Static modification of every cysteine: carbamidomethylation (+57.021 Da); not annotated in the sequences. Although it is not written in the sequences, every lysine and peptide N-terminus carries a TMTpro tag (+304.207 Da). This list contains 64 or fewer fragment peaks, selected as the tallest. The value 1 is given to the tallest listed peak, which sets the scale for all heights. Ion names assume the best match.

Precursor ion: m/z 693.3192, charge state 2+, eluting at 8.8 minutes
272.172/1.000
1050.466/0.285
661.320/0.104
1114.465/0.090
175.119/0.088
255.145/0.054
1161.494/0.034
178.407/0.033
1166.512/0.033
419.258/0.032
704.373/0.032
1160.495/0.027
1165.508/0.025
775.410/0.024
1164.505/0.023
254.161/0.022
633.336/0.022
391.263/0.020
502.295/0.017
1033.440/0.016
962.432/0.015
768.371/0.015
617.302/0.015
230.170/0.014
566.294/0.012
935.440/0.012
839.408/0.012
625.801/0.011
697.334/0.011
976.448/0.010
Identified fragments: 175.119 is y1; 272.172 is y2; 419.258 is b1; 566.294 is b2; 697.334 is b3; 768.371 is b4; 839.408 is b5; 1114.465 is b7; 254.161 is y2-H2O; 255.145 is y2-NH3; 502.295 is b2-CH4SO; 633.336 is b3-CH4SO; 704.373 is b4-CH4SO; 775.410 is b5-CH4SO; 935.440 is b6-CH4SO; 1050.466 is b7-CH4SO; 391.263 is a1; 661.320 is precursor-CH4SO 2+
What it could be: {"NM(+15.99)MAACDPR": "very likely, 95%"}
Modified residues: oxidation on M2
Error: +1.2 ppm
Bonds covered: 7 of 8
Measured neutral mass: 1384.624 Da
Order not shown by the fragments: C6-D7

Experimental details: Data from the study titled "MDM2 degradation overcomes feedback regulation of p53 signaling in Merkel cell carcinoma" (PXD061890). organism=Homo sapiens. The enzyme used for digestion was trypsin. MS2 spectra: HCD, acquired on Orbitrap Fusion Lumos.